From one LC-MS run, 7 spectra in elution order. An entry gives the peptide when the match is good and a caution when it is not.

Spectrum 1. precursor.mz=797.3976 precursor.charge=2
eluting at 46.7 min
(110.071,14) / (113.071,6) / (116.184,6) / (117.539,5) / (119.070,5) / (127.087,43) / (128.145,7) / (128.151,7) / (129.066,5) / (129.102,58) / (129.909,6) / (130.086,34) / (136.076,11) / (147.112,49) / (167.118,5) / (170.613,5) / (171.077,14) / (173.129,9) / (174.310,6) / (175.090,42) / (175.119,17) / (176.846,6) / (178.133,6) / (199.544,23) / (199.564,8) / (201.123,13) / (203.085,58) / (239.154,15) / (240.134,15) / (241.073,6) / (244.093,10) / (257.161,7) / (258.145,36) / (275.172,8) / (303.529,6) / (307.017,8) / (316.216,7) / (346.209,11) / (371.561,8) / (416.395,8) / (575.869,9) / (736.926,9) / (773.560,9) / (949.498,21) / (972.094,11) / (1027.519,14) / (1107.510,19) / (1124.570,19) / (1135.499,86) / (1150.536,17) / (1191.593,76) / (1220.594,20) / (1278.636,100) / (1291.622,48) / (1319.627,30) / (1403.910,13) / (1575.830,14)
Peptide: AMISGGGAPEIEIAQK plus a sodium ion in place of a proton (+21.982 Da), site not determined (90%)
Annotation: 129.066 (GA internal) | 129.102 (y(1)-H2O) | 130.086 (y(1)-NH3) | 147.112 (y(1)) | 173.129 (IS-CO internal) | 175.090 (a(2)) | 201.123 (IS internal) | 203.085 (b(2)) | 257.161 (y(2)-H2O) | 258.145 (y(2)-NH3) | 275.172 (y(2)) | 346.209 (y(3)) | 949.498 (y(8)) | 1107.510 (a(12)) | 1135.499 (b(12)) | 1191.593 (y(12)) | 1278.636 (y(13)) | 1319.627 (b(14))

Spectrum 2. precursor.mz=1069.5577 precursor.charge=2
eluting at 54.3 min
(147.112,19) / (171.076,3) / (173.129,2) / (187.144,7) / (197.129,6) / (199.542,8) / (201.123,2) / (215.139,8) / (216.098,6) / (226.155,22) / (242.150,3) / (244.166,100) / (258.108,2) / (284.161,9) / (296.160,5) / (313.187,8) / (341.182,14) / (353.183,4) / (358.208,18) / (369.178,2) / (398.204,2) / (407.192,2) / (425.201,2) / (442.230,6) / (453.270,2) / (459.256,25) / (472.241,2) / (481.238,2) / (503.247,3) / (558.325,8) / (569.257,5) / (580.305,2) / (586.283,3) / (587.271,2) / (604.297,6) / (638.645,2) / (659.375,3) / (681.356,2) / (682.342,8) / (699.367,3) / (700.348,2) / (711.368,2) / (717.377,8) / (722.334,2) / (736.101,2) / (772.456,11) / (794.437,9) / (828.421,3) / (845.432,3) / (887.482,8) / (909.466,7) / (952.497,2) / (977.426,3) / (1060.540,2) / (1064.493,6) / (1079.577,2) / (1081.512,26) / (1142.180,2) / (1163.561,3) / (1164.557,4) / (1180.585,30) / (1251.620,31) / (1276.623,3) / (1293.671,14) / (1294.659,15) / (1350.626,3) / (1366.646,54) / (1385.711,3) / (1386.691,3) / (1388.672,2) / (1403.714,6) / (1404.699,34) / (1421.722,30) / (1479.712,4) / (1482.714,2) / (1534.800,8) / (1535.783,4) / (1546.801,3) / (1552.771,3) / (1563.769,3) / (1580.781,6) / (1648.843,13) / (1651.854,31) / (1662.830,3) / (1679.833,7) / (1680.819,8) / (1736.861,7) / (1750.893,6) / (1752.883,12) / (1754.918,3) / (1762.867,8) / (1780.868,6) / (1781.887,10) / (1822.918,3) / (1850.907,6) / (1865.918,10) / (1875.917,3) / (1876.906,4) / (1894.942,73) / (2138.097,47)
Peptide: LTSSTNIQIVGDDLTVTNPK with a sodium ion in place of a proton (+21.982 Da) (unlocalised) (90%)
Annotation: 147.112 (y(1)) | 173.129 (TV-CO internal) | 187.144 (a(2)) | 197.129 (b(2)-H2O) | 201.123 (TV internal) | 215.139 (b(2)) | 216.098 (TN internal) | 226.155 (y(2)-H2O) | 242.150 (IQ internal) | 244.166 (y(2)) | 284.161 (b(3)-H2O) | 341.182 (y(3)-NH3) | 358.208 (y(3)) | 407.192 (IVGD(+21.98) internal) | 442.230 (y(4)-NH3) | 459.256 (y(4)) | 472.241 (b(5)-H2O) | 558.325 (y(5)) | 586.283 (b(6)-H2O) | 587.271 (b(6)-NH3) | 604.297 (b(6)) | 659.375 (y(6)) | 699.367 (b(7)-H2O) | 700.348 (b(7)-NH3) | 711.368 (y(13)^2+) | 717.377 (b(7)) | 772.456 (y(7)) | 828.421 (b(8)-NH3) | 845.432 (b(8)) | 887.482 (y(8)) | 1060.540 (precursor-H2O^2+) | 1064.493 (y(10)-NH3) | 1081.512 (y(10)) | 1163.561 (y(11)-NH3) | 1164.557 (y(11)-NH3 M+1) | 1180.585 (y(11)) | 1251.620 (b(12)) | 1276.623 (y(12)-NH3) | 1293.671 (y(12)) | 1366.646 (b(13)) | 1403.714 (y(13)-H2O) | 1404.699 (y(13)-NH3) | 1421.722 (y(13)) | 1479.712 (b(14)) | 1534.800 (y(14)) | 1563.769 (b(15)-NH3) | 1580.781 (b(15)) | 1648.843 (y(15)) | 1651.854 (a(16)) | 1662.830 (b(16)-NH3) | 1679.833 (b(16)) | 1762.867 (b(17)-H2O) | 1780.868 (b(17)) | 1876.906 (b(18)-H2O) | 1894.942 (b(18)) | 2138.097 (precursor)

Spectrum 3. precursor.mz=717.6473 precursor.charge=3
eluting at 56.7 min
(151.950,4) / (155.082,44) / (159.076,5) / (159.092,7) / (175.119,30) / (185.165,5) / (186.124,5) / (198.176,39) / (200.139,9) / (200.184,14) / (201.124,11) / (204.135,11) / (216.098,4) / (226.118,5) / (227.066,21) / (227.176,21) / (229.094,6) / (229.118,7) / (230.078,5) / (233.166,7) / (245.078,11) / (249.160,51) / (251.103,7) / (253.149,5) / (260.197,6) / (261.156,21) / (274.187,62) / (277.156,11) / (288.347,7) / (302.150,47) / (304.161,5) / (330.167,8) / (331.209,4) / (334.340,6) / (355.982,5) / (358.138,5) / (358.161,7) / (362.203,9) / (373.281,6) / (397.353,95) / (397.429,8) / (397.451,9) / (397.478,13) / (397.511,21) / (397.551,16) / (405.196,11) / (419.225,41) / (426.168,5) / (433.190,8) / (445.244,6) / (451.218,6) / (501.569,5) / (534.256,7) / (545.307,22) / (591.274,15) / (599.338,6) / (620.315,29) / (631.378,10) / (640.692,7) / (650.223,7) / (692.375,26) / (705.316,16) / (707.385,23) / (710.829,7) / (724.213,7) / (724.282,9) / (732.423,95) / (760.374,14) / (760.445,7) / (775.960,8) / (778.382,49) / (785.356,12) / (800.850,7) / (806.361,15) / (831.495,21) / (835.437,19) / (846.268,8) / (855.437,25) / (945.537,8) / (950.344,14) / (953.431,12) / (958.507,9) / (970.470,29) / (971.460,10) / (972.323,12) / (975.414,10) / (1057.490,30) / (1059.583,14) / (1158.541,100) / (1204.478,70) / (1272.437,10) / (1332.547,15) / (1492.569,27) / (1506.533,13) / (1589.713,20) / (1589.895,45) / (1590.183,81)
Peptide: IIPGFMC(+57.02)QGGDFTNGDGTGGK plus a sodium ion in place of a proton (+21.982 Da), site not determined (90%)
Annotation: 186.124 (y(2)-H2O) | 204.135 (y(2)) | 227.176 (b(2)) | 261.156 (y(3)) | 362.203 (y(4)) | 419.225 (y(5)) | 534.256 (y(6)) | 591.274 (y(7)) | 705.316 (y(8)) | 806.361 (y(9)) | 953.431 (y(10)) | 1204.478 (y(13)) | 1332.547 (y(14)) | 1492.569 (y(15))

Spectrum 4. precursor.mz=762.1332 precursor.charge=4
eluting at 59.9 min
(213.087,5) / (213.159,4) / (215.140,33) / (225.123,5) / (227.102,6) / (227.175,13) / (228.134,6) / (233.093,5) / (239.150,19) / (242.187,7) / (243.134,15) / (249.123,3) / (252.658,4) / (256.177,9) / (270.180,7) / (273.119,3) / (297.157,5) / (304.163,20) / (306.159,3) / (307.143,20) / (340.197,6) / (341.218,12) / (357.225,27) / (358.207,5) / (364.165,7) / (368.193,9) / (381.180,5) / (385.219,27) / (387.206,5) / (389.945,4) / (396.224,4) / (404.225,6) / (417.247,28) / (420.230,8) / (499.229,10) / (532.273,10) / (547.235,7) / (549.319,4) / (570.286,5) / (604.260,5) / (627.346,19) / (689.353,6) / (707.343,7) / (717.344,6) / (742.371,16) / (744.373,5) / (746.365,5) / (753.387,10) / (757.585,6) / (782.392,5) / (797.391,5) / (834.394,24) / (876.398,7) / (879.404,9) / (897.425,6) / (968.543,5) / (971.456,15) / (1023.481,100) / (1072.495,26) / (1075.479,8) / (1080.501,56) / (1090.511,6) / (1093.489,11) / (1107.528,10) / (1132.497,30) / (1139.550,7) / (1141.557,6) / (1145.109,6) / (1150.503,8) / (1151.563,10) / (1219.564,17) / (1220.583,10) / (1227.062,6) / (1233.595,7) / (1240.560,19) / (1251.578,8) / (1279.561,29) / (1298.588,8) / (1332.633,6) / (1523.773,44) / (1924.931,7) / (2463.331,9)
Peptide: ELAQQH(+57.02)DVDGFLVGGASLKPEFTEIC(+57.02)K (35%)
Annotation: 215.140 (a(2)) | 225.123 (b(2)-H2O) | 243.134 (b(2)) | 270.180 (LVG internal) | 273.119 (GGAS internal) | 307.143 (y(2)) | 417.247 (GFLV internal) | 420.230 (y(3)) | 570.286 (b(5)) | 604.260 (PEFTE internal) | 717.344 (PEFTEI internal) | 746.365 (b(6)-H2O) | 797.391 (y(6)) | 879.404 (b(7)) | 1023.481 (y(8)) | 1075.479 (b(9)-H2O) | 1093.489 (b(9)) | 1132.497 (b(10)-H2O) | 1141.557 (y(21)^2+) | 1150.503 (b(10)) | 1151.563 (y(9)) | 1279.561 (b(11)-H2O)

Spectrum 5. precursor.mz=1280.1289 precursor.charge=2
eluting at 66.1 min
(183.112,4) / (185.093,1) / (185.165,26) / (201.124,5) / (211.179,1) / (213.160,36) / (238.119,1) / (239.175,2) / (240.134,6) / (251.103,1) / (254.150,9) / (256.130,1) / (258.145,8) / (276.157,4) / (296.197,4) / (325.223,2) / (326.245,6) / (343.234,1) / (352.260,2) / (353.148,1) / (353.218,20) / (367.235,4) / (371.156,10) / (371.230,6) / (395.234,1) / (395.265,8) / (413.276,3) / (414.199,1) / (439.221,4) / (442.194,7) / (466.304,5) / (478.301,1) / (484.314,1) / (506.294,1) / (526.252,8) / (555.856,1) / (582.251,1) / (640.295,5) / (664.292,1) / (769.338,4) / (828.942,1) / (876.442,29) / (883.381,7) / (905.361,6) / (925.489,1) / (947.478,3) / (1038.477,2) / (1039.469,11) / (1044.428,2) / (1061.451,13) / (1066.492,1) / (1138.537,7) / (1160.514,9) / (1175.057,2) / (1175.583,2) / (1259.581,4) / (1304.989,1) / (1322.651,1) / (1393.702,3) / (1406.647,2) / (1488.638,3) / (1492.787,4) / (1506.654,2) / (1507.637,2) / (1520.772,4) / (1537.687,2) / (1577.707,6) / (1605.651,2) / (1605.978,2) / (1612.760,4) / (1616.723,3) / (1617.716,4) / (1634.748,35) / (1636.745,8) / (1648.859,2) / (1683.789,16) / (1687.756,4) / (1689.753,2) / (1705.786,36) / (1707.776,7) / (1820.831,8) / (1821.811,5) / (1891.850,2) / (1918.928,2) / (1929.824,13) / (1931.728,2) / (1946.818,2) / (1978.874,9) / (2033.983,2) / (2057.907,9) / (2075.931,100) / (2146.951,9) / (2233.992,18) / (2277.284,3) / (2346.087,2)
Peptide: VIISAPSADAPMFVVGVNENSYEK and a sodium ion in place of a proton (+21.982 Da), position not fixed by the fragments (90%)
Annotation: 183.112 (IS-H2O internal) | 185.093 (PS internal) | 185.165 (a(2)) | 201.124 (IS internal) | 213.160 (b(2)) | 238.119 (SAP-H2O internal) | 251.103 (SY internal) | 256.130 (SAP internal) | 258.145 (y(2)-H2O) | 276.157 (y(2)) | 326.245 (b(3)) | 395.265 (b(4)-H2O) | 413.276 (b(4)) | 439.221 (y(3)) | 466.304 (b(5)-H2O) | 484.314 (b(5)) | 526.252 (y(4)) | 640.295 (y(5)) | 769.338 (y(6)) | 876.442 (b(9)) | 883.381 (y(7)) | 947.478 (b(10)) | 1038.477 (y(19)^2+) | 1039.469 (y(9)) | 1138.537 (y(10)) | 1175.583 (b(12)) | 1322.651 (b(13)) | 1492.787 (a(15)) | 1520.772 (b(15)) | 1612.760 (y(14)) | 1683.789 (y(15)) | 1820.831 (y(16)) | 1891.850 (y(17)) | 1978.874 (y(18)) | 2033.983 (b(20)) | 2057.907 (y(19)-H2O) | 2075.931 (y(19)) | 2146.951 (y(20)) | 2233.992 (y(21))

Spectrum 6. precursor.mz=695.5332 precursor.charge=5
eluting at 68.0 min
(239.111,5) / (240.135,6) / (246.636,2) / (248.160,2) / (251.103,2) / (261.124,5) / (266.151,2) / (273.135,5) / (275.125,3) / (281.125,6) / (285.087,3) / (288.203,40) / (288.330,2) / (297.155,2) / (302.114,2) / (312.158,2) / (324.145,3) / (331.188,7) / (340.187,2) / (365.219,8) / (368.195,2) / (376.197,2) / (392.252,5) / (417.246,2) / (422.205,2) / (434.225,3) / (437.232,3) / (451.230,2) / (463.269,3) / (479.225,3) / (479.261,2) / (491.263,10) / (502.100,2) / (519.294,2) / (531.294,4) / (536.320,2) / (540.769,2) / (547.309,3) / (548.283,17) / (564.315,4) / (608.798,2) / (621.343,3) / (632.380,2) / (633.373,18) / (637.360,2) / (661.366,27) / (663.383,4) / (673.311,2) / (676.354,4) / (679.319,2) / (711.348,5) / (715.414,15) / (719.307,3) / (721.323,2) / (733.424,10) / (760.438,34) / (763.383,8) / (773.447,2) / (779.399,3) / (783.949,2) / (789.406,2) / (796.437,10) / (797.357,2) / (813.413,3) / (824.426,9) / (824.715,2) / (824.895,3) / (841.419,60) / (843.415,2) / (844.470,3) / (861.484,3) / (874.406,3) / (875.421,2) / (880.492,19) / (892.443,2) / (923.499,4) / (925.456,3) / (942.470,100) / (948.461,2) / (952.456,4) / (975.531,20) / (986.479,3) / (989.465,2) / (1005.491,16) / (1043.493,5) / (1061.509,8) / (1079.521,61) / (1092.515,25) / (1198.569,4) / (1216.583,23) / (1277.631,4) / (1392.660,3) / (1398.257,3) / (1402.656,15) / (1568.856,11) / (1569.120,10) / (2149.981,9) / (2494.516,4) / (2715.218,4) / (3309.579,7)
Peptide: YPIE(+14.02)HGIVTNWDDM(+15.99)EKIWHHTFYNELR (80%)
Annotation: 261.124 (b(2)) | 266.151 (y(4)^2+) | 275.125 (HH internal) | 281.125 (E(+14.02)H internal) | 288.203 (y(2)) | 302.114 (WD internal) | 324.145 (WH internal) | 417.246 (y(3)) | 437.232 (IWH internal) | 451.230 (IE(+14.02)HG internal) | 491.263 (PIE(+14.02)H internal) | 531.294 (y(4)) | 548.283 (PIE(+14.02)HG internal) | 608.798 (y(9)^2+) | 661.366 (PIE(+14.02)HGI internal) | 711.348 (b(6)) | 796.437 (a(7)) | 813.413 (y(12)-H2O^2+) | 824.426 (b(7)) | 841.419 (y(6)) | 923.499 (b(8)) | 942.470 (y(7)) | 1061.509 (y(8)-H2O) | 1079.521 (y(8)) | 1198.569 (y(9)-H2O) | 1216.583 (y(9)) | 1402.656 (y(10)) | 2149.981 (y(16))

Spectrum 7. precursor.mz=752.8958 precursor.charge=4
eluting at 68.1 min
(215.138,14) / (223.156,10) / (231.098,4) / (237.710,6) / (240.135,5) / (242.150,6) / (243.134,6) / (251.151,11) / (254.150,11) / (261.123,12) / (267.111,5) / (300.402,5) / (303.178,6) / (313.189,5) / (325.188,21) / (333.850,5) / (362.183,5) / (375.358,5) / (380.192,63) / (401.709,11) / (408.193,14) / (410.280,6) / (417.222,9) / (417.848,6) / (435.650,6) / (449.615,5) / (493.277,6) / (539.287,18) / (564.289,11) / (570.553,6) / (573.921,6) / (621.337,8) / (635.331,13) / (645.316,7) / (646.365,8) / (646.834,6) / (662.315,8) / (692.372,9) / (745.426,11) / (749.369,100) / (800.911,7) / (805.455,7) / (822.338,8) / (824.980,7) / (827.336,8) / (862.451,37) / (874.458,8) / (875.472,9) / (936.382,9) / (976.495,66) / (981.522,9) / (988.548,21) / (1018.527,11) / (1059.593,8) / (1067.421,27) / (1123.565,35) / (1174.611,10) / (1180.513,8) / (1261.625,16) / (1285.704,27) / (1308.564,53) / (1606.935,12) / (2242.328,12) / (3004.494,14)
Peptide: IEHIQALTEELNKLNHFNINAFNQR isolated at M+2 (75%); alternatively IEHIQALTEELN(+0.98)KLNHFNINAFNQR isolated at M+1 (15%); alternatively IEHIQALTEELNKLN(+0.98)HFNINAFNQR isolated at M+1 (10%)
Deamidation and a 13C precursor both add about 1 Da.
Annotation for the first candidate: 215.138 (a(2)) | 223.156 (HI-CO internal) | 231.098 (TE internal) | 242.150 (IQ internal) | 243.134 (b(2)) | 251.151 (HI internal) | 267.111 (EH internal) | 303.178 (y(2)) | 313.189 (IQA internal) | 362.183 (b(3)-H2O) | 380.192 (b(3)) | 417.222 (y(3)) | 493.277 (b(4)) | 539.287 (y(13)^3+) | 564.289 (y(4)) | 621.337 (b(5)) | 635.331 (y(5)) | 692.372 (b(6)) | 749.369 (y(6)) | 805.455 (b(7)) | 862.451 (y(7)) | 976.495 (y(8)) | 1018.527 (b(9)-NH3) | 1123.565 (y(9))

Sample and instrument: The sample was obtained from Schistosoma mansoni. Experimental condition: material: esophageal fragment; time: adult, 45 days after mouse infection. The protease here was trypsin.